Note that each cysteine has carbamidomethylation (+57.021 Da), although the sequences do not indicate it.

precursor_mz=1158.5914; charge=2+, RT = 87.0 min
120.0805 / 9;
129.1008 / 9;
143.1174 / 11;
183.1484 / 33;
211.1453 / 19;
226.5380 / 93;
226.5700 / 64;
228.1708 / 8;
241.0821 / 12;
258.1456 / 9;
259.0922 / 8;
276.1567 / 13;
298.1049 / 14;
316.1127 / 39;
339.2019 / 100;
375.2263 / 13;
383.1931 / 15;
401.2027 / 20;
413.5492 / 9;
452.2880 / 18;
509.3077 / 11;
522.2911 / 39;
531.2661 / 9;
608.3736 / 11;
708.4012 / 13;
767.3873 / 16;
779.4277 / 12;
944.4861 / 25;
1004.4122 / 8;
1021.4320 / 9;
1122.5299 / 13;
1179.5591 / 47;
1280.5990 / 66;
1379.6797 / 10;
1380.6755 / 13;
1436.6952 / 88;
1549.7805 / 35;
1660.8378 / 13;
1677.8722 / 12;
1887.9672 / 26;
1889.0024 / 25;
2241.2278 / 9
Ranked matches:
1. EEGIPLQIGVTGGGNDASVFVEK (prob. 99%)
Theoretical neutral mass: 2315.1645 Da; Matched intensity: 73%; Bonds covered: 15 of 22; Neutral mass: 2315.168 Da; Order not fixed by the main ion series: P5-L6, G13-D16, S18-V19, E22-K23
Identified fragments:
339.2019	PLQ internal
1436.6952	y15
1280.5990	y13
1179.5591	y12
316.1127	b3
522.2911	y4
1549.7805	y16
183.1484	IP-CO internal
1887.9672	y19
944.4861	y19 2+
211.1453	IP internal
452.2880	IPLQ internal
767.3873	b7
298.1049	b3-H2O
1380.6755	y14 iso1
708.4012	y6
1122.5299	y11
1660.8378	y17-NH3
375.2263	y3
276.1567	y2
779.4277	y7
1677.8722	y17
241.0821	b2-H2O
608.3736	PLQIGV internal
509.3077	PLQIG internal
1379.6797	y14
120.0805	Imm-F
258.1456	y2-H2O
129.1008	y1-H2O
259.0922	b2

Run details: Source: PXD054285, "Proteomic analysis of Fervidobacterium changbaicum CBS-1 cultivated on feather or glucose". The biological material was derived from Fervidobacterium changbaicum. Recorded for this sample: strain: CBS-1; genome: CP026721. Proteolysis: trypsin. Instrument for these spectra: Orbitrap Exploris 480.